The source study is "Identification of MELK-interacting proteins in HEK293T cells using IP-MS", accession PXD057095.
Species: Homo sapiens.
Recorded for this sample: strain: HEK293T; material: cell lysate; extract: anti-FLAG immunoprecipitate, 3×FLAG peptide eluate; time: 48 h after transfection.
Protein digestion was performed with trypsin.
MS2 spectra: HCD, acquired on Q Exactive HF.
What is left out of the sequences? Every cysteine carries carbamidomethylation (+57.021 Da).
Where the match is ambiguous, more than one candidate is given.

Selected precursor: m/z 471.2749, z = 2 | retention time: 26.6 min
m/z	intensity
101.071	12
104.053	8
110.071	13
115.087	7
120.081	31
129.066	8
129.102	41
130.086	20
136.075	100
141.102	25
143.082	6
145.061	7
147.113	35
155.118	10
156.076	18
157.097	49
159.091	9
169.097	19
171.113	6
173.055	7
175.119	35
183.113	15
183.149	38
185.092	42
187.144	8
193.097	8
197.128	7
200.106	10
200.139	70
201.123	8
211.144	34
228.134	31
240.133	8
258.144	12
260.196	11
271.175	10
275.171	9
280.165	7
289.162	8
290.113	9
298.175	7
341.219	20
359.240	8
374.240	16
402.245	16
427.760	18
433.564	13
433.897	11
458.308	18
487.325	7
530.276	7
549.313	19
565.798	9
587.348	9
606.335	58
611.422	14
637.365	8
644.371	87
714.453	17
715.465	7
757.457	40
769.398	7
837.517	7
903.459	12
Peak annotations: 157.097: a2; 175.119: y1; 185.092: b2; 271.175: y2-NH3; 280.165: b3-H2O; 298.175: b3; 359.240: y3; 427.760: y8(2+); 458.308: y4; 587.348: y5; 644.371: y6; 757.457: y7
Peptide matches: {"SPLGEVAIR": 0.99}
Mods: none | Matched intensity: 26% | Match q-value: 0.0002 | Protein match: Copine-3 (CPNE3, O75131)